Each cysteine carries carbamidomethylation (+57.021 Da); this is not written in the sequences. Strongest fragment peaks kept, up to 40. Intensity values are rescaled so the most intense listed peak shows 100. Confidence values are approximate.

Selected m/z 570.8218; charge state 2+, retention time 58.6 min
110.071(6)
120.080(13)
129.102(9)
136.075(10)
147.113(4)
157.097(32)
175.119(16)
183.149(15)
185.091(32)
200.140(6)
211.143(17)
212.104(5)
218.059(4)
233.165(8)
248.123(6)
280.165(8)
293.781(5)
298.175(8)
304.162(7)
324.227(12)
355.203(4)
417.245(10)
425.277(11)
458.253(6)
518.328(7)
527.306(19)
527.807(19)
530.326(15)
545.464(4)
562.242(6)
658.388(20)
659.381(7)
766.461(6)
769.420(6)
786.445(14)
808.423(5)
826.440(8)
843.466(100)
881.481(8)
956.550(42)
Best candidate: SPLGQQLLER [99%]
Calculated mass: 1139.6299 Da; Error: -0.7 ppm; Share of listed intensity explained: 72%; Cleavages seen: 9 of 9; Protein match: Monocarboxylate transporter 3 (SLC16A8, O95907); Residues: 161-170; Species: Homo sapiens; Neutral mass: 1139.629 Da; Residues the ladder does not order: none
Ion assignments: 175.12 = y1; 304.16 = y2; 417.25 = y3; 530.33 = y4; 658.39 = y5; 786.45 = y6; 843.47 = y7; 956.55 = y8; 527.31 = y9++; 185.09 = b2; 298.18 = b3; 769.42 = y6-NH3; 826.44 = y7-NH3; 280.17 = b3-H2O; 157.10 = a2; 183.15 = int(PL-CO); 211.14 = int(PL); 527.81 = y9++ M+1

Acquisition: This one is from Homo sapiens. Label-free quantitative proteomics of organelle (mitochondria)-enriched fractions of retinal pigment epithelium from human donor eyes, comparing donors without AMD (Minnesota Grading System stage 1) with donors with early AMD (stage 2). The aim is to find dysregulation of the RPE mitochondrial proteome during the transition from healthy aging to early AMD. Experimental condition: material: retinal pigment epithelium, organelle-enriched fraction; clinical group: early AMD (Minnesota Grading System stage 2). The digest was prepared with trypsin. MS used: Orbitrap Fusion Lumos.